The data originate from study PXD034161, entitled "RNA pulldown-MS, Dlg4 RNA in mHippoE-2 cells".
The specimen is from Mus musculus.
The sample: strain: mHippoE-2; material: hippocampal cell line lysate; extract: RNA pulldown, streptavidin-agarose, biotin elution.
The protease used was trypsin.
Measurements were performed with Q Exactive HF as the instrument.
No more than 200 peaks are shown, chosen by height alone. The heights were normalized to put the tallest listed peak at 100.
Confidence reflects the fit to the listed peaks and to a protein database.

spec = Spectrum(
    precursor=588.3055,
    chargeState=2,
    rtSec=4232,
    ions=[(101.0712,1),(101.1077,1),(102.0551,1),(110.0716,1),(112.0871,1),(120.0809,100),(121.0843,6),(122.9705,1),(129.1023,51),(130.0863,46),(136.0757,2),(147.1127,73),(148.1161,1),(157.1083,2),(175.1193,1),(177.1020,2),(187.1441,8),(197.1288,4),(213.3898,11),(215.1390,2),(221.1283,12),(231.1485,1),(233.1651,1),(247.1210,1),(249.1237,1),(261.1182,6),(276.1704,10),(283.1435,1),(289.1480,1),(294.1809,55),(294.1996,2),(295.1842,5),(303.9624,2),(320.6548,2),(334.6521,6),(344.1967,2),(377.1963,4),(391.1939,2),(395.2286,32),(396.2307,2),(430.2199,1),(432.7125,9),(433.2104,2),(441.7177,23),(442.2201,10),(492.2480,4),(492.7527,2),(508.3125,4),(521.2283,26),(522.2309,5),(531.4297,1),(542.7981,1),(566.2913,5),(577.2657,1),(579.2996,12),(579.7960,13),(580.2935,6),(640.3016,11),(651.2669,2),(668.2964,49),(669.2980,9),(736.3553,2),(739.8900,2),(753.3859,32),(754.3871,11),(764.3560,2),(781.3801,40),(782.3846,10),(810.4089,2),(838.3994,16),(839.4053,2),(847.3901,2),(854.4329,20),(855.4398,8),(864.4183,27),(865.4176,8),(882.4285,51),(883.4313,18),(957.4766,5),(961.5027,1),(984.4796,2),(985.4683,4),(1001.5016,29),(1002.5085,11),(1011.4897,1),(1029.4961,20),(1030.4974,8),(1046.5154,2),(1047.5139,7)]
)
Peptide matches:
* RGFC(+57.02)FITFK, confident, 99%
PTMs: carbamidomethylation on C4 | Calculated monoisotopic mass: 1174.5957 Da | Precursor error: +0.6 ppm | Matched intensity: 90% | Source protein: Heterogeneous nuclear ribonucleoprotein D0 (Hnrnpd, Q60668) | Location: 223-231
Assignments: 147.1127 y1, 294.1809 y2, 395.2286 y3, 508.3125 y4, 521.2283 b4, 261.1182 b4++, 668.2964 b5, 334.6521 b5++, 781.3801 b6, 391.1939 b6++, 882.4285 b7, 441.7177 b7++, 1029.4961 b8, 129.1023 y1-H2O, 130.0863 y1-NH3, 276.1704 y2-H2O, 651.2669 b5-NH3, 764.3560 b6-NH3, 864.4183 b7-H2O, 432.7125 b7-H2O++, 1011.4897 b8-H2O, 640.3016 a5, 753.3859 a6, 854.4329 a7, 1001.5016 a8, 579.2996 p-H2O++, 579.7960 p-NH3++, 187.1441 int IT-CO, 197.1288 int IT-H2O, 215.1390 int IT, 221.1283 int TF-CO, 249.1237 int TF, 101.1077 imm(K), 112.0871 imm(R-NH3), 120.0809 imm(F), 121.0843 imm(F) 13C, 148.1161 y1 13C, 295.1842 y2 13C, 396.2307 y3 13C, 433.2104 b7-H2O++ 13C, 442.2201 b7++ 13C, 522.2309 b4 13C, 580.2935 p-NH3++ 13C, 669.2980 b5 13C, 754.3871 a6 13C, 782.3846 b6 13C, 855.4398 a7 13C, 865.4176 b7-H2O 13C, 883.4313 b7 13C, 1002.5085 a8 13C, 1030.4974 b8 13C